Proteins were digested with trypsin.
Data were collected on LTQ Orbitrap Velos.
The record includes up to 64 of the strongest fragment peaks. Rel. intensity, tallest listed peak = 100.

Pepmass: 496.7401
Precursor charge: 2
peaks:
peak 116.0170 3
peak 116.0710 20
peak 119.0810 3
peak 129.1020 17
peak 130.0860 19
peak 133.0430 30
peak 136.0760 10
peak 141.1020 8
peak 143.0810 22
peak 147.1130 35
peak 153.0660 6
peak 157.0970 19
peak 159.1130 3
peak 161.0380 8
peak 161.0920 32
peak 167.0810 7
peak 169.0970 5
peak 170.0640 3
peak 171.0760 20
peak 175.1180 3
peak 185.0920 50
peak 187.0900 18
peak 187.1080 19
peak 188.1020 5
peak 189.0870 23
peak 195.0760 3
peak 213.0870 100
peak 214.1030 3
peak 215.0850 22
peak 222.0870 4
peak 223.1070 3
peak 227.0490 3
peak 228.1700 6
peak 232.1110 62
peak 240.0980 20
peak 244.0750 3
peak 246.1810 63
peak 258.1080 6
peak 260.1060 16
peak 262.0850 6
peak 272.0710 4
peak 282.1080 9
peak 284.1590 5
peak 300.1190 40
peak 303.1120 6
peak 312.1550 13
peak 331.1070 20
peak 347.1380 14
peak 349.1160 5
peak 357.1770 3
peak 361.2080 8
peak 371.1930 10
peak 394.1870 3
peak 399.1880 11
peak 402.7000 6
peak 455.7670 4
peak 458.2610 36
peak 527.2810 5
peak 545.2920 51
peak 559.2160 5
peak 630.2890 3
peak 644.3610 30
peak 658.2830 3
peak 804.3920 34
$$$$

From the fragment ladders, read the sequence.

At charge 2+, a precursor m/z of 496.7401 gives a neutral mass of 991.466 Da.

y ions: C-terminus first, starting mass water plus a proton (19.018):
y1 147.1130: +128.0952 = K
y2 246.1810: +99.0680 = V
y3 361.2080: +115.0270 = D
y4 458.2610: +97.0530 = P
y5 545.2920: +87.0310 = S
y6 644.3610: +99.0690 = V
y7 804.3920: +160.0310 = C(+57.02)
The gap from the last y ion to the whole peptide (MH+) is 188.08, which corresponds to maybe G + M, or S + T; order not shown

b ions, from the N-terminus, starting at a proton (1.007):
b2 189.0870: +188.0797 = maybe G + M, or S + T; order not shown
b3 349.1160: +160.0290 = C(+57.02)

The steps fix {188.0797}C[Carbamidomethyl]VSPDVK, where a mass stands for residues that they leave open.

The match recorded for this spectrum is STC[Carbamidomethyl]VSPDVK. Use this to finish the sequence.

188.0797 Da is ST, whose residues add up to 188.080.
Its calculated mass is 991.464 Da, and the precursor gives 991.466.

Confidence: almost certain, 99%
Marked peaks: 129.1020: y1-H2O; 130.0860: y1-NH3; 133.0430: imm. C(cam); 147.1130: y1; 161.0920: a2; 171.0760: b2-H2O; 189.0870: b2; 228.1700: y2-H2O; 246.1810: y2; 282.1080: int SPD-H2O; 284.1590: int VSP; 300.1190: int SPD; 312.1550: int PDV; 331.1070: b3-H2O; 347.1380: int C[Carbamidomethyl]VS; 349.1160: b3; 361.2080: y3; 394.1870: y7-NH3²⁺; 399.1880: int VSPD; 402.7000: y7²⁺; 458.2610: y4; 527.2810: y5-H2O; 545.2920: y5; 644.3610: y6; 804.3920: y7